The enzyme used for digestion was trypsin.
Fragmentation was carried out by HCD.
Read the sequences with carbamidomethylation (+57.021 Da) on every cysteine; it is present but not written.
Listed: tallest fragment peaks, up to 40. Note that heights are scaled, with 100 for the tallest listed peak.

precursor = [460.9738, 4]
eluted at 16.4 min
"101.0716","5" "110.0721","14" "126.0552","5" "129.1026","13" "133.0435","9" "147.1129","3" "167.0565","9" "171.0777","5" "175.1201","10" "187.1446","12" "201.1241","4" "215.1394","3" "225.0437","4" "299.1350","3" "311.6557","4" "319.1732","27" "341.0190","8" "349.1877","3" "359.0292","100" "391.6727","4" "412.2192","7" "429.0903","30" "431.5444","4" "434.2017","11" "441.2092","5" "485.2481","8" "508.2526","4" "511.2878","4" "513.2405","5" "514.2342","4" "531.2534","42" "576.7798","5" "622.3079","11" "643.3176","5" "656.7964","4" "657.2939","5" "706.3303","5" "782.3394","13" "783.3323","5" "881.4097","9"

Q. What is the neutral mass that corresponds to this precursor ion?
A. 1839.866 Da; that is (m/z − 1.00728) times 4.

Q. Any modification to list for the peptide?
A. Yes. Modification(s): deamidation on N13.

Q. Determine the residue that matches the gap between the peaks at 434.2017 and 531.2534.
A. The gap equals 97.0517 and corresponds to proline (P), which has a residue mass of 97.0528.

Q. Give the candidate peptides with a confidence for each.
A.
  QSTIVCHNRVDPN(deam)GSR (0.99)

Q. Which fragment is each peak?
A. y1 = 175.1201; y3 = 319.1732; y4 = 434.2017; y5 = 531.2534; y9++ = 508.2526; y10++ = 576.7798; y11++ = 656.7964; y12++ = 706.3303; y5-H2O = 513.2405; b3-H2O = 299.1350; b4-H2O = 412.2192; b5-H2O = 511.2878; a1 = 101.0716; int(NRVD) = 485.2481; imm H = 110.0721; imm C(cam) = 133.0435; y11++ M+1 = 657.2939